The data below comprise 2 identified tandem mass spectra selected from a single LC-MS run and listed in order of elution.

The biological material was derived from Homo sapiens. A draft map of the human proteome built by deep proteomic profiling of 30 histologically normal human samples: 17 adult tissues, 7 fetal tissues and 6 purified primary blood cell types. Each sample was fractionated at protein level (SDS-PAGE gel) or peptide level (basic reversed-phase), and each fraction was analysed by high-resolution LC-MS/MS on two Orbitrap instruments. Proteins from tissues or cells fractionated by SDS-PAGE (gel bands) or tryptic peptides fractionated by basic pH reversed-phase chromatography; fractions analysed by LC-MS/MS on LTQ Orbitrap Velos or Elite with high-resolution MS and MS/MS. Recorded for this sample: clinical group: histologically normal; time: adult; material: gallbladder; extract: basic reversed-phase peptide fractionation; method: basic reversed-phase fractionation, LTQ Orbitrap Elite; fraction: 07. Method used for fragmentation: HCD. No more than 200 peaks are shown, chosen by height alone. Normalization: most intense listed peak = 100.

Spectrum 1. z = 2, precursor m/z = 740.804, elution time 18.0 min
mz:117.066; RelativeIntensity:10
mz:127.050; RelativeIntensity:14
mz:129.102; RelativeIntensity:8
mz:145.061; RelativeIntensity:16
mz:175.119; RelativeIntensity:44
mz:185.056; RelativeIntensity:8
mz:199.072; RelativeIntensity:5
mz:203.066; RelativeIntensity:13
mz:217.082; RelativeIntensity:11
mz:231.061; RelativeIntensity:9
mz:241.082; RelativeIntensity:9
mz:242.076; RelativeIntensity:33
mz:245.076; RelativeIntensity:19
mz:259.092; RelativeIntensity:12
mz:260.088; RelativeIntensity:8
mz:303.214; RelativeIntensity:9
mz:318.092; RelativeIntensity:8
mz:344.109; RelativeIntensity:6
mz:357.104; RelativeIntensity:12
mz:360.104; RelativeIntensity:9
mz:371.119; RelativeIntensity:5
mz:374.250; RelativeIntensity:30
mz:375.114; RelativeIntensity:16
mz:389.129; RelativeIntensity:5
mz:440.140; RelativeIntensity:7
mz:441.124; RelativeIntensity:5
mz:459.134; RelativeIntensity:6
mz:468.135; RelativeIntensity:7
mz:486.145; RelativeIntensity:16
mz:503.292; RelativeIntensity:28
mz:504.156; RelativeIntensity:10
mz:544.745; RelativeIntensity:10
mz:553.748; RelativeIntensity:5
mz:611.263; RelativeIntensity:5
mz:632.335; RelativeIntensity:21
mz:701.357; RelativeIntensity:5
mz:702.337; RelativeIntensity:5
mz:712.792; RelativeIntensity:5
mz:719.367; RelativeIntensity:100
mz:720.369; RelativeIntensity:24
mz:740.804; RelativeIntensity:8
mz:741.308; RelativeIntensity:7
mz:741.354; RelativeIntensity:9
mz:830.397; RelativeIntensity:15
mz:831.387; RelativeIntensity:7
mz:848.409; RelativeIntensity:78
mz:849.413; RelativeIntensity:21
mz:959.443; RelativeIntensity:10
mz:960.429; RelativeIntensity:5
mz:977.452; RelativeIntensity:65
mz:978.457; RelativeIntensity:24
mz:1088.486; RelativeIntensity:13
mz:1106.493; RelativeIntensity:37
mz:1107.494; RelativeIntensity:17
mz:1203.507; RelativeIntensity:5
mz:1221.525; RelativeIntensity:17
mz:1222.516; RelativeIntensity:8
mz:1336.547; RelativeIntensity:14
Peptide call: GSDDEEESEEAKR 99%
Annotated peaks: 117.066 [a2], 127.050 [b2-H2O], 145.061 [b2], 175.119 [y1], 185.056 [int. SD-H2O], 199.072 [int. ES-H2O], 203.066 [int. SD], 217.082 [int. ES], 231.061 [int. DD], 241.082 [int. EE-H2O], 242.076 [b3-H2O], 245.076 [int. DE], 259.092 [int. EE], 260.088 [b3], 303.214 [y2], 318.092 [int. SDD], 357.104 [b4-H2O], 360.104 [int. DDE], 374.250 [y3], 375.114 [b4], 486.145 [b5-H2O], 503.292 [y4], 504.156 [b5], 544.745 [y9-H2O(2+)], 553.748 [y9(2+)], 611.263 [y10(2+)], 632.335 [y5], 701.357 [y6-H2O], 702.337 [y6-NH3], 719.367 [y6], 720.369 [y6+i], 740.804 [p(2+)], 741.308 [p(2+)+i], 830.397 [y7-H2O], 831.387 [y7-NH3], 848.409 [y7], 849.413 [y7+i], 959.443 [y8-H2O], 960.429 [y8-NH3], 977.452 [y8], 978.457 [y8+i], 1088.486 [y9-H2O], 1106.493 [y9], 1107.494 [y9+i], 1203.507 [y10-H2O], 1221.525 [y10], 1336.547 [y11]

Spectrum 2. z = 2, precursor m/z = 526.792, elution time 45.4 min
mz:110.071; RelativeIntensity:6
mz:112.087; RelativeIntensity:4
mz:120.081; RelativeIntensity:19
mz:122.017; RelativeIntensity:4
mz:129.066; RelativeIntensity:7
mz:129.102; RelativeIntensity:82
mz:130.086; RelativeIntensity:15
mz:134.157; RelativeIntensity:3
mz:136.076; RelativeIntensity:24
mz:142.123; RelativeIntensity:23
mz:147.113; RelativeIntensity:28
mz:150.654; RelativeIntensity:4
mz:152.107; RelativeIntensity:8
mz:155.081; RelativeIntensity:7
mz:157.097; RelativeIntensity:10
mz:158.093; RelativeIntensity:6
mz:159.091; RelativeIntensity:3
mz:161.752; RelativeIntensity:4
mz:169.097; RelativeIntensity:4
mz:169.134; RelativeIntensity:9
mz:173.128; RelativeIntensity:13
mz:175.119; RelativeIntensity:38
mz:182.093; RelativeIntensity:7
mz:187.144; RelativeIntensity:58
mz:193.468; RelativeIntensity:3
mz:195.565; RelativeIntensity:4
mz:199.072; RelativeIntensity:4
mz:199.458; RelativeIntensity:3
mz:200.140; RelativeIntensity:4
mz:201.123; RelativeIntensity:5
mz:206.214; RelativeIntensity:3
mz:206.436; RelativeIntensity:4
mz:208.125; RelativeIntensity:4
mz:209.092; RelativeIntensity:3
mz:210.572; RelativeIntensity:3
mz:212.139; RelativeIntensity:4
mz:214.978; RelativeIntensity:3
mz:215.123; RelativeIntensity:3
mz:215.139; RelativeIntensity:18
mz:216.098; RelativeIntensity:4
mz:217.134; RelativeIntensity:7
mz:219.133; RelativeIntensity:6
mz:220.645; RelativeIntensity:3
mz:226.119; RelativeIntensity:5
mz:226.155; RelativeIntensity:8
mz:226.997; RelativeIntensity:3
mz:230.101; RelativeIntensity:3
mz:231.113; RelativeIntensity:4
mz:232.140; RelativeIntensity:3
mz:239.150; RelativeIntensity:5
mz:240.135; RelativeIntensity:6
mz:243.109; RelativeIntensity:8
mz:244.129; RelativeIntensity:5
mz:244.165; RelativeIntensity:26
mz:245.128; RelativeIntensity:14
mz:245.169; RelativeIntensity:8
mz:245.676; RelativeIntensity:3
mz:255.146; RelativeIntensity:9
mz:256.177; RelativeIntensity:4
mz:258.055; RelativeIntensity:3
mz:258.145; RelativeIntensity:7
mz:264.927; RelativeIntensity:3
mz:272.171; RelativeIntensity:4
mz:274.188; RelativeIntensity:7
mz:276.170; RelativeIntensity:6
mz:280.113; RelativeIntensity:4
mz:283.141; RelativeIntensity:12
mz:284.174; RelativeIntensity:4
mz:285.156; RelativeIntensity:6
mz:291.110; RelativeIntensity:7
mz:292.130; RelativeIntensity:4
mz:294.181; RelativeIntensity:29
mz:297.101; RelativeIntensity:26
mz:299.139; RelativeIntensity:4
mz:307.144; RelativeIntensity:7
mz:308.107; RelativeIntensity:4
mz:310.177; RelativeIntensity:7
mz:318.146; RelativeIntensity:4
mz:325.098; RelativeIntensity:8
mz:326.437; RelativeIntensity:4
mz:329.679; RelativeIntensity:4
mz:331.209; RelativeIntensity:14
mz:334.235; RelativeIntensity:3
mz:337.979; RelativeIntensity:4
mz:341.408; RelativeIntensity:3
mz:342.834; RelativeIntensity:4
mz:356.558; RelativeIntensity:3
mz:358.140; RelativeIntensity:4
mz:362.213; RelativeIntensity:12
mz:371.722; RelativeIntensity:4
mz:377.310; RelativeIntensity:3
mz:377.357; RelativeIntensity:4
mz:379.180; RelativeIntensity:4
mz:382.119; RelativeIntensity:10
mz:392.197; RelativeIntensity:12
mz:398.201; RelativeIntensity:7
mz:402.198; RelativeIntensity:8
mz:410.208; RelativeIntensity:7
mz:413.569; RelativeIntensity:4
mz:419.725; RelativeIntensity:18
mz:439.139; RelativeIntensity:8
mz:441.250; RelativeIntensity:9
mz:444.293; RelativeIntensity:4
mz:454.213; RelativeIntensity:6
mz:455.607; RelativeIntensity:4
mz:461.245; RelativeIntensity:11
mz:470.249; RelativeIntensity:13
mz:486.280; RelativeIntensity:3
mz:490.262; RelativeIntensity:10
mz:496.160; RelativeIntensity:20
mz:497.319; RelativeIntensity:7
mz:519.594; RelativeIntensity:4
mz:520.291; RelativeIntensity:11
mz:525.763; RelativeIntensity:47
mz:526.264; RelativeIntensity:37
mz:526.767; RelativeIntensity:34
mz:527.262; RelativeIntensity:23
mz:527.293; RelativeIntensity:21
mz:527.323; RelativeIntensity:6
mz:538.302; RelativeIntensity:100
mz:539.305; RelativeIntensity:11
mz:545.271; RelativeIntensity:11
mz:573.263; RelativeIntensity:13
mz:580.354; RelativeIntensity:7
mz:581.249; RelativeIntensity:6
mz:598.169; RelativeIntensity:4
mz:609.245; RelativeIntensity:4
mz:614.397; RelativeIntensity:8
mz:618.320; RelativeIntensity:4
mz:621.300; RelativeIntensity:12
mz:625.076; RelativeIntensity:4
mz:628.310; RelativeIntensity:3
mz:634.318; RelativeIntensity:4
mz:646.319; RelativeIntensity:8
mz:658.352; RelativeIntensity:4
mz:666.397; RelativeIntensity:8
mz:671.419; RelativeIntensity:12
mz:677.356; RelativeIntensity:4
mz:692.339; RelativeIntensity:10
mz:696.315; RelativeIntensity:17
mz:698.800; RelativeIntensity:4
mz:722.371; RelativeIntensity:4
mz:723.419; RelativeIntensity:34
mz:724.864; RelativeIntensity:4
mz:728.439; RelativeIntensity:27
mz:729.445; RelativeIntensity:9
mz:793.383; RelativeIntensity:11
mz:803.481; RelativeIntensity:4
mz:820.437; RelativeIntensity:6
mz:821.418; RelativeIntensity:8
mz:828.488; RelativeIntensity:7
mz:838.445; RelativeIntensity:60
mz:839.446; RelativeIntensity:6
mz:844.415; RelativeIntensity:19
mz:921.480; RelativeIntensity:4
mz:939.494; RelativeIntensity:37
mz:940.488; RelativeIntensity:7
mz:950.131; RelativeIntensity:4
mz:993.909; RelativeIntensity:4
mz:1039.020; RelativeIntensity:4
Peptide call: ITN[Deamidated]GKPFFK 99%
Annotated peaks: 120.081 [Imm-F], 129.102 [y1-H2O], 130.086 [y1-NH3], 147.113 [y1], 187.144 [a2], 215.139 [b2], 258.145 [b5(2+)], 276.170 [y2-H2O], 294.181 [y2], 362.213 [y6(2+)], 392.197 [int. PFF], 398.201 [int. N[Deamidated]GKP], 402.198 [int. TN[Deamidated]GK], 419.725 [y7(2+)], 441.250 [y3], 461.245 [y8-H2O(2+)], 470.249 [y8(2+)], 520.291 [y4-H2O], 538.302 [y4], 539.305 [y4+i], 666.397 [y5], 723.419 [y6], 821.418 [y7-NH3], 838.445 [y7], 839.446 [y7+i], 921.480 [y8-H2O], 939.494 [y8]